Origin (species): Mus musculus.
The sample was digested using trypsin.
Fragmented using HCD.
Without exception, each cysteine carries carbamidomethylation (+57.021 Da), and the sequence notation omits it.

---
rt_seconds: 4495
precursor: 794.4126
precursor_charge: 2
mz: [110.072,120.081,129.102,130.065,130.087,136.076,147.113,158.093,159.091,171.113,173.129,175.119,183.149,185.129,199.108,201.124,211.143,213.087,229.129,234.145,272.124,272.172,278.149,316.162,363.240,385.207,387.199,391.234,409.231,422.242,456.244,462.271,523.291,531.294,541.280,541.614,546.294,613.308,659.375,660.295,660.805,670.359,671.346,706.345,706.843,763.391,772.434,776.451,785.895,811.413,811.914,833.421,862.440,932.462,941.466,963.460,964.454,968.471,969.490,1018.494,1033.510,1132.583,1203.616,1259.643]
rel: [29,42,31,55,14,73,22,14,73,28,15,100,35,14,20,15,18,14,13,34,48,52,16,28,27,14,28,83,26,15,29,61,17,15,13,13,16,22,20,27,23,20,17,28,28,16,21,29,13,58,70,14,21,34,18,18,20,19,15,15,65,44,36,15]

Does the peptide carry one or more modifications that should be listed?
Modifications to report: none.

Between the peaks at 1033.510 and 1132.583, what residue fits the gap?
Gap: 99.073 | Match: valine (V) | Residue mass: 99.068

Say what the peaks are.
175.119,y1 +R
772.434,y7
932.462,y8 +C
1033.510,y9 +T
1132.583,y10 +V
1203.616,y11 +A
272.124,b3 +DGV
385.207,b4 +L
456.244,b5 +A
158.093,y1-NH3
785.895,precursor-NH3^2

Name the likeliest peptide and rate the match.
#1 DGVLAVTCAQEGVIR | 99%

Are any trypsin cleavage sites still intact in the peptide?
There are none.

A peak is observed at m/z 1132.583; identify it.
The peak at m/z 1132.583 belongs to y10, i.e. the last 10 residues (VTCAQEGVIR), charge 1+.